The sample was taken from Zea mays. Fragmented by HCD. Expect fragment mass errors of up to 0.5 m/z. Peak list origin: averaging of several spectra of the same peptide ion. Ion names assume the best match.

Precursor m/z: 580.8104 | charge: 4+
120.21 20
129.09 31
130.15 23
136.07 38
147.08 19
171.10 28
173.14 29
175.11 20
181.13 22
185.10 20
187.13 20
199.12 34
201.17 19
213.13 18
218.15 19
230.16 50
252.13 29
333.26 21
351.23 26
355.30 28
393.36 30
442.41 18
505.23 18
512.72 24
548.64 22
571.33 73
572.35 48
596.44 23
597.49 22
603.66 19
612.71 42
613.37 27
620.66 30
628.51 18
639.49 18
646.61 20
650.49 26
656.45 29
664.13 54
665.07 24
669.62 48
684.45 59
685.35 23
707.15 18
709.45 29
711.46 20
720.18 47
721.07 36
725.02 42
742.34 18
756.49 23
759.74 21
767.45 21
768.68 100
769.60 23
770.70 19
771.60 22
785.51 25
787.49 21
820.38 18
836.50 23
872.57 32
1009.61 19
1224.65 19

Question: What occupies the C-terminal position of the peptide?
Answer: K = lysine.

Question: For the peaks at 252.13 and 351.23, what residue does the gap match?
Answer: gap=99.10; residue=valine (V); residue mass=99.07

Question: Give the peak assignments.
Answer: 147.08 -> y1 | 218.15 -> y2 | 355.30 -> y3 | 596.44 -> y5 | 709.45 -> y6 | 872.57 -> y7 | 1009.61 -> y8 | 1224.65 -> y11 | 669.62 -> y12^2+ | 720.18 -> y13^2+ | 768.68 -> y14^2+ | 512.72 -> y14^3+ | 252.13 -> b2 | 351.23 -> b3 | 571.33 -> b5 | 684.45 -> b6 | 785.51 -> b7 | 393.36 -> b7^2+ | 620.66 -> b12^2+ | 725.02 -> b14^2+ | 129.09 -> y1-H2O | 201.17 -> y2-NH3 | 333.26 -> b3-H2O | 767.45 -> b7-H2O | 656.45 -> b13^2+ or a6 | 136.07 -> imm Y | 685.35 -> b6 13C

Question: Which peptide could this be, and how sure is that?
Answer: HNVYGITPTIGSAHYLLQHAK [99%]

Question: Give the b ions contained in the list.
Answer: b2, b3, b5, b6, b7, b12 and b14.

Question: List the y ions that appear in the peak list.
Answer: y1, y2, y3, y5, y6, y7, y8, y11, y12, y13 and y14.